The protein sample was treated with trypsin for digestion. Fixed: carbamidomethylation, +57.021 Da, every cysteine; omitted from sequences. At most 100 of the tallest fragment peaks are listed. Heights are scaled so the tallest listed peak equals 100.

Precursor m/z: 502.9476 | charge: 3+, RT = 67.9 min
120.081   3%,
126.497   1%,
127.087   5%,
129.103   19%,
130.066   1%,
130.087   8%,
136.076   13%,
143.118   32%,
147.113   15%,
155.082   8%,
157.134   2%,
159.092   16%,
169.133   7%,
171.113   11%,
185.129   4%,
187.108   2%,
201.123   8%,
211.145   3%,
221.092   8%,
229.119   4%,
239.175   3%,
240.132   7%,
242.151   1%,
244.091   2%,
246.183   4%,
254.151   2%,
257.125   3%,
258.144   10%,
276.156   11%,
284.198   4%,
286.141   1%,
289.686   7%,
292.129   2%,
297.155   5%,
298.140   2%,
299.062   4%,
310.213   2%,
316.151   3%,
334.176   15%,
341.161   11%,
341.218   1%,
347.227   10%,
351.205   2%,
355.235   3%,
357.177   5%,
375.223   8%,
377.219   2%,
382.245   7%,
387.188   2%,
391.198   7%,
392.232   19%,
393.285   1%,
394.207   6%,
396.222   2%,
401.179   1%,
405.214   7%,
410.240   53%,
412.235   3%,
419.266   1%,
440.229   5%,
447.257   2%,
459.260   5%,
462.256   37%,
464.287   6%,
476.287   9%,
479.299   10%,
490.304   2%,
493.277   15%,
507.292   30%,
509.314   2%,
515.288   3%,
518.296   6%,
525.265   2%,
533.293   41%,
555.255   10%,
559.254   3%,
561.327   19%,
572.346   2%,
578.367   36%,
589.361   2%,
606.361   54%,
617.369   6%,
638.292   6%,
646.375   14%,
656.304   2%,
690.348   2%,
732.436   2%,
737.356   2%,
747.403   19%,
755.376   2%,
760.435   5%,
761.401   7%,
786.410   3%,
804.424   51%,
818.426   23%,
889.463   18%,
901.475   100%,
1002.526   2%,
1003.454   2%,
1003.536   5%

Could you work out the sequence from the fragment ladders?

Neutral precursor mass: 1505.821 Da, from m/z 502.9476 at charge 3+.

We read the y series from the C-terminus, starting from water plus a proton (19.018):
y1 147.113: +128.095 = K
y2 246.183: +99.070 = V
y3 347.227: +101.044 = T
y4 462.256: +115.029 = D
y5 561.327: +99.071 = V
y6 747.403: +186.076 = W
y7 804.424: +57.021 = G
y8 901.475: +97.051 = P
Final y -> MH+: 605.35 = an unread stretch

From the N-terminus, the b series, with one proton (1.007) as its origin:
b(n) 297.155: +296.148 = an unread stretch
b(n) 410.240: +113.085 = L/I
b(n) 507.292: +97.052 = P
b(n) 606.361: +99.069 = V
b(n) 760.435: +154.074 = perhaps G + P (order unknown)

Sequence with mass gaps: <296.148>LPVPGWVDTVK. L stands for leucine or isoleucine, which have the same mass.

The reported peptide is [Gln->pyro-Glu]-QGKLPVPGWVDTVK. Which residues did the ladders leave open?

- [Gln->pyro-Glu]-QGK: calculated 296.148, observed 296.148
Total: 1505.824 Da calculated, 1505.821 Da from the precursor.

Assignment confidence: very strong, 99%
Peak annotations: int(PG-CO) = 127.087 | y1-H2O+ = 129.103 | y1-NH3+ = 130.087 | y1+ = 147.113 | int(PG) = 155.082 | Imm-W = 159.092 | int(TV) = 201.123 | int(LP) = 211.145 | y2+ = 246.183 | b5++ = 254.151 | b3+ = 297.155 | int(VDT-H2O) = 298.140 | int(LPV) = 310.213 | int(VDT) = 316.151 | int(PGW) = 341.161 | y3+ = 347.227 | int(PVPG) = 351.205 | a4+ = 382.245 | b4-H2O+ = 392.232 | int(WVD) = 401.179 | b4+ = 410.240 | int(VPGW) = 440.229 | y4+ = 462.256 | a5+ = 479.299 | b5+ = 507.292 | int(PGWVD) = 555.255 | y5+ = 561.327 | a6+ = 578.367 | b6+ = 606.361 | int(PGWVDT) = 656.304 | a8+ = 732.436 | y6+ = 747.403 | b8+ = 760.435 | y7-H2O+ = 786.410 | y7+ = 804.424 | y8+ = 901.475